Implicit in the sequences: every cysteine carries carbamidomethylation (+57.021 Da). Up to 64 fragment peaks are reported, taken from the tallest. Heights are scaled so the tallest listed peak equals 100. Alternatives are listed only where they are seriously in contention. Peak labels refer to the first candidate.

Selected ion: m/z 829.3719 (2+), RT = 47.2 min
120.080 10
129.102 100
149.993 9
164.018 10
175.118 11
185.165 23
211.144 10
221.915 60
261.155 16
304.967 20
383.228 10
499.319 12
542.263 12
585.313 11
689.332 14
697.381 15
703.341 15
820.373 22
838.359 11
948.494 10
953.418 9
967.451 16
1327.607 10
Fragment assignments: y2+ +NK 261.155; y5+ +GSH 542.263; y6+ +F 689.332; y7+ +M 820.373; y8+ +F 967.451; y11+ +CSL 1327.607; y1-H2O+ 129.102; Imm-F 120.080
Likeliest peptide: KSDCSLFMFGSHNK [fairly confident, 90%]
Mods: only the fixed ones; Elemental formula: C71H108N20O22S2; Mass error: -5.8 ppm; Matched intensity: 46%; Backbone bonds with an ion: 6 of 13; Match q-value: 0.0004; Species: Mus musculus

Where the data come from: The sample is from Mus musculus. Recorded for this sample: material: male germ cells; fraction: fraction 5. The peptides result from digestion with trypsin. Instrument: Q Exactive HF, HCD.